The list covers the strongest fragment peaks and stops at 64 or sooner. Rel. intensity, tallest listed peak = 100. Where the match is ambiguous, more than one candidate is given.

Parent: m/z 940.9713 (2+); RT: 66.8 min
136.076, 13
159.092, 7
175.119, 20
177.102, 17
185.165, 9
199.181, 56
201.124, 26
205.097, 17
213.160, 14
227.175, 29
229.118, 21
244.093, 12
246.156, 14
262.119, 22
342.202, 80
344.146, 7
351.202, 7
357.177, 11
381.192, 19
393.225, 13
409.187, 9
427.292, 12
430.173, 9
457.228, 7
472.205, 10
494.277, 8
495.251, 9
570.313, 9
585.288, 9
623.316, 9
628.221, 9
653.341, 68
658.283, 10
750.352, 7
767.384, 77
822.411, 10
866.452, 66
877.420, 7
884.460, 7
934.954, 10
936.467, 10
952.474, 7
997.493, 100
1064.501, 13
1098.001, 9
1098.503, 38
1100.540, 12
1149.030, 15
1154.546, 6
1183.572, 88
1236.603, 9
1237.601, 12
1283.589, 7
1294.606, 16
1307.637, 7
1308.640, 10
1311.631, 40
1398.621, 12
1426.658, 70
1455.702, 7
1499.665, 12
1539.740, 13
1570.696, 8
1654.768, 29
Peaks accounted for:
175.119  y1
246.156  y2
393.225  y3
653.341  y5
767.384  y6
866.452  y7
997.493  y8
1183.572  y9
1311.631  y10
1426.658  y11
1539.740  y12
1654.768  y13
227.175  b2
342.202  b3
570.313  b5
884.460  b7
750.352  y6-NH3
1294.606  y10-NH3
1307.637  b11-H2O
1308.640  b11-NH3
199.181  a2
201.124  internal ID-CO
229.118  internal ID
244.093  internal DQ
344.146  internal DID
357.177  internal IDQ
430.173  internal DQW
457.228  internal IDID
472.205  internal DIDQ
136.076  immonium Y
159.092  immonium W
Top hit: LIDIDQWMVNPYFAR
P(correct): 99%
Close rivals: none found
Calculated monoisotopic mass: 1879.9291 Da
Precursor error: -0.6 ppm
Intensity explained: 71%
Bonds covered: 12 of 14
Source protein: Gamma-glutamate-cysteine ligase (gshA, Q0KEU8)
Location: 227-241
Stretches of unproven order: P11-Y12

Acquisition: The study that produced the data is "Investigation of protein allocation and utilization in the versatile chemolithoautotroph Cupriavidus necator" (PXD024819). In terms of species, the sample is from Cupriavidus necator H16. The sample: strain: H16 (DSM 428); genome: GCA_000009285.2; material: whole cells; setting: chemostat steady state; medium: minimal medium, ammonium limitation (fructose carbon source); dilution rate: 0.20 per hour. Protein digestion was performed with trypsin. Mass spectrometer Q Exactive HF, fragmentation HCD.